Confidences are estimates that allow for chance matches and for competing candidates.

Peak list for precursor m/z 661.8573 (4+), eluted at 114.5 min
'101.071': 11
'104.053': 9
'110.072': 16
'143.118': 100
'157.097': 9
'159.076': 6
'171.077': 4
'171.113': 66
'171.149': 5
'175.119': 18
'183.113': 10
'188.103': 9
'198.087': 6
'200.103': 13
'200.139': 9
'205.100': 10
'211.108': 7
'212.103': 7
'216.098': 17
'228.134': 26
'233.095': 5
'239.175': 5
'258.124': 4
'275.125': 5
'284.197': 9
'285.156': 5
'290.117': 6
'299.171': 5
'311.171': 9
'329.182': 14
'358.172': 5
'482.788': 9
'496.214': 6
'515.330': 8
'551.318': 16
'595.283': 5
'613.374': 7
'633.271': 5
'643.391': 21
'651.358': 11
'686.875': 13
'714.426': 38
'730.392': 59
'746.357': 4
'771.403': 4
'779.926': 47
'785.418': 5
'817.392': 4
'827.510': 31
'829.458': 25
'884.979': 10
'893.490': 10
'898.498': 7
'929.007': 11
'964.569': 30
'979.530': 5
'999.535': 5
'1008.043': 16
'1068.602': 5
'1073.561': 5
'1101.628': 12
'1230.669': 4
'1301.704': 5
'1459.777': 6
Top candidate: AVLNTMGTAQVVSAAEHHLAGAGALVR (confidence 99%)
PTMs: none
Elemental formula: C113H190N36O35S
Error: +3.2 ppm
Intensity explained: 88%
Bond coverage: 20 of 26
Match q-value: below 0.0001
Protein's organism: Chlamydomonas reinhardtii
Measured neutral mass: 2643.400 Da
Peak annotations:
'101.071': 11 <imm. Q>
'104.053': 9 <imm. M>
'110.072': 16 <imm. H>
'143.118': 100 <a2>
'157.097': 9 <?>
'159.076': 6 <int GT>
'171.077': 4 <?>
'171.113': 66 <b2>
'171.149': 5 <?>
'175.119': 18 <y1>
'183.113': 10 <?>
'188.103': 9 <int NT-28>
'198.087': 6 <int NT-18>
'200.103': 13 <int AQ>
'200.139': 9 <int LN-28>
'205.100': 10 <int TM-28>
'211.108': 7 <?>
'212.103': 7 <?>
'216.098': 17 <int NT>
'228.134': 26 <int LN>
'233.095': 5 <int TM>
'239.175': 5 <?>
'258.124': 4 <?>
'275.125': 5 <int HH>
'284.197': 9 <b3>
'285.156': 5 <?>
'290.117': 6 <int TMG>
'299.171': 5 <int AQV>
'311.171': 9 <int LNT-18>
'329.182': 14 <int LNT>
'358.172': 5 <int GTAQ>
'482.788': 9 <y10^2>
'496.214': 6 <?>
'515.330': 8 <y5>
'551.318': 16 <y11^2>
'595.283': 5 <?>
'613.374': 7 <?>
'633.271': 5 <?>
'643.391': 21 <y7>
'651.358': 11 <y13^2>
'686.875': 13 <y14^2>
'714.426': 38 <y8>
'730.392': 59 <y15^2>
'746.357': 4 <?>
'771.403': 4 <?>
'779.926': 47 <y16^2>
'785.418': 5 <?>
'817.392': 4 <?>
'827.510': 31 <y9>
'829.458': 25 <y17^2>
'884.979': 10 <y18-17^2>
'893.490': 10 <y18^2>
'898.498': 7 <?>
'929.007': 11 <y19^2>
'964.569': 30 <y10>
'979.530': 5 <y20^2>
'999.535': 5 <y21-17^2>
'1008.043': 16 <y21^2>
'1068.602': 5 <?>
'1073.561': 5 <y22^2>
'1101.628': 12 <y11>
'1230.669': 4 <y12>
'1301.704': 5 <y13>
'1459.777': 6 <y15>

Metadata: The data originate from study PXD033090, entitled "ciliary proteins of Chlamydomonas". The specimen is from Chlamydomonas reinhardtii. The sample: strain: 21gr (CC-1690, mt+); genotype: wild type; material: cilia. Protein cleavage by trypsin. Spectra were acquired by HCD fragmentation; the instrument was Q Exactive HF.